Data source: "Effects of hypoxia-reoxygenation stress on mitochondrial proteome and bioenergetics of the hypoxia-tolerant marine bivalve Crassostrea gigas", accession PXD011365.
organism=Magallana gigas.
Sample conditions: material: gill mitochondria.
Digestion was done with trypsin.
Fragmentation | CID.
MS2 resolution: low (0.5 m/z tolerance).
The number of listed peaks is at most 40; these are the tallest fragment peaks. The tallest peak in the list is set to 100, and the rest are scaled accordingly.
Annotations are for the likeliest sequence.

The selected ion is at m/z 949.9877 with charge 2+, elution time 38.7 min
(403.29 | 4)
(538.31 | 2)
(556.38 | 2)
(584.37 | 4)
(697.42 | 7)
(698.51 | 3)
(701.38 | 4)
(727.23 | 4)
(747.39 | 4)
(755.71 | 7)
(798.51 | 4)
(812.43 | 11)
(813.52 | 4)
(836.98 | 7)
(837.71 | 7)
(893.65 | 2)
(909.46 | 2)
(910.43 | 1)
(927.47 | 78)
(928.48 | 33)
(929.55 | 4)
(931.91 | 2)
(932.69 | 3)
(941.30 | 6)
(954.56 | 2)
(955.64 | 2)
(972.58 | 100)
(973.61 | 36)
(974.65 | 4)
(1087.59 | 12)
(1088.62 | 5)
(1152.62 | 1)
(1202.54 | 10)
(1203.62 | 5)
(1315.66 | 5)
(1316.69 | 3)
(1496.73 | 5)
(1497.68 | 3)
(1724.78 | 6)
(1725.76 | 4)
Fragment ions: y3 (403.29), y6 (747.39), y8 (972.58), y9 (1087.59), y10 (1202.54), y11 (1315.66), y14++ (836.98), y15++ (893.65), b5 (584.37), b6 (697.42), b7 (812.43), b8 (927.47), b10 (1152.62), b13 (1496.73), b15 (1724.78), y8-H2O (954.56), b8-H2O (909.46), a5 (556.38), b6 M+1 (698.51), b7 M+1 (813.52), b8 M+1 (928.48), y8 M+1 (973.61), y9 M+1 (1088.62), y10 M+1 (1203.62), y11 M+1 (1316.69), b13 M+1 (1497.68), b15 M+1 (1725.76)
Sequence: ILYGHIDDPKTQDIDR [99%]
Elemental formula: C83H131N23O28
Matched intensity: 88%
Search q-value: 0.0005
Neutral mass: 1897.961 Da
Order not fixed by the main ion series: Y3-H5, P9-K10, T11-D13, I14-D15